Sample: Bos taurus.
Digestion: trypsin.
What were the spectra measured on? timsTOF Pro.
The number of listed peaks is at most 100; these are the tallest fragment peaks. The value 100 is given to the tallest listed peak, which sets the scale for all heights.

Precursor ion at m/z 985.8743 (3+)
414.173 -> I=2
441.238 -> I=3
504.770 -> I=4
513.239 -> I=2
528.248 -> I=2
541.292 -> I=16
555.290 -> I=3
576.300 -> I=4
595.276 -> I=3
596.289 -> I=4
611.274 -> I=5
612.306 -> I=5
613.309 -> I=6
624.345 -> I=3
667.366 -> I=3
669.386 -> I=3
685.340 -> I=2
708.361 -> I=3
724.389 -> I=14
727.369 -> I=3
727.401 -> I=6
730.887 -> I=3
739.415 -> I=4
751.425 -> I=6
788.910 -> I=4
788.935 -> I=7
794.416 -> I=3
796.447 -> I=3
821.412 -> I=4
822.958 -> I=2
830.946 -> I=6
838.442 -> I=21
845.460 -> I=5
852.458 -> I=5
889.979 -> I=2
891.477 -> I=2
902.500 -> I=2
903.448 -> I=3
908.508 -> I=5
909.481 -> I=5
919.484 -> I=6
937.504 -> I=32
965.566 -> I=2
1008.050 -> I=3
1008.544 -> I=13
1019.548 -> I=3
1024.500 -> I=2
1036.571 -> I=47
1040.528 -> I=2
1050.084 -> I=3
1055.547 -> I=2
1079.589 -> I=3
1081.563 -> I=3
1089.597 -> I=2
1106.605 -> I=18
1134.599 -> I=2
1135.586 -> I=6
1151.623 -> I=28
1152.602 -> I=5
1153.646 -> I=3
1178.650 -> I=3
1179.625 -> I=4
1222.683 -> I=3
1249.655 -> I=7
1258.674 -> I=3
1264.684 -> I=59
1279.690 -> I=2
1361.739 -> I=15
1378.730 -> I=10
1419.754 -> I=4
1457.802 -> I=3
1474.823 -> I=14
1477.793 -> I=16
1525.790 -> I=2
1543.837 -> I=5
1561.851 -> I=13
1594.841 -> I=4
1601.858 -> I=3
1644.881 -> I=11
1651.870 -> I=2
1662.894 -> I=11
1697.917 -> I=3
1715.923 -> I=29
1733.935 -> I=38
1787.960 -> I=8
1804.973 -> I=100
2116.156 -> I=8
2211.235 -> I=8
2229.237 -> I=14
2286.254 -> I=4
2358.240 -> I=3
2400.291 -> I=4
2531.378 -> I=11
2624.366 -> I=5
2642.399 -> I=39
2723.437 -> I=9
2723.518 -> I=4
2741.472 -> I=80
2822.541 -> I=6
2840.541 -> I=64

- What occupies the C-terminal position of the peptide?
  P, that is, proline.

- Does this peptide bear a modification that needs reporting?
  Negative.

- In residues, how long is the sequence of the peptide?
  Length: 30 residues.

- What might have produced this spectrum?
  1) KPTGGPSVQEGLLPISTAAPLTLGNNQVVP (99%)

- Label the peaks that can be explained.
  727.369 -> y7, 1222.683 -> y12, 441.238 -> b5, 724.389 -> b8 +PSV, 852.458 -> b9 +Q, 576.300 -> b12++ +EGL, 1264.684 -> b13 +L, 1361.739 -> b14 +P, 1474.823 -> b15 +I, 1561.851 -> b16 +S, 1662.894 -> b17 +T, 1733.935 -> b18 +A, 1804.973 -> b19 +A, 1008.050 -> b21++ +PL, 2116.156 -> b22 +T, 2229.237 -> b23 +L, 2286.254 -> b24 +G, 2400.291 -> b25 +N, 2642.399 -> b27 +NQ, 2741.472 -> b28 +V, 2840.541 -> b29 +V, 1036.571 -> y10-H2O, 1457.802 -> b15-NH3, 1543.837 -> b16-H2O, 1644.881 -> b17-H2O, 822.958 -> b17-H2O++, 1715.923 -> b18-H2O, 1787.960 -> b19-NH3, 2211.235 -> b23-H2O, 1106.605 -> b23-NH3++, 2624.366 -> b27-H2O, 2723.437 -> b28-H2O, 2822.541 -> b29-H2O, 414.173 -> int. GNNQ, 541.292 -> int. PISTAA

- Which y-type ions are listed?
  y7 and y12.

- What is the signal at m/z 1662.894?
  m/z 1662.894 represents b17, namely the first 17 residues (KPTGGPSVQEGLLPIST), charge 1+.

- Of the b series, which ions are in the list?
  b5, b8, b9, b12, b13, b14, b15, b16, b17, b18, b19, b21, b22, b23, b24, b25, b27, b28 and b29.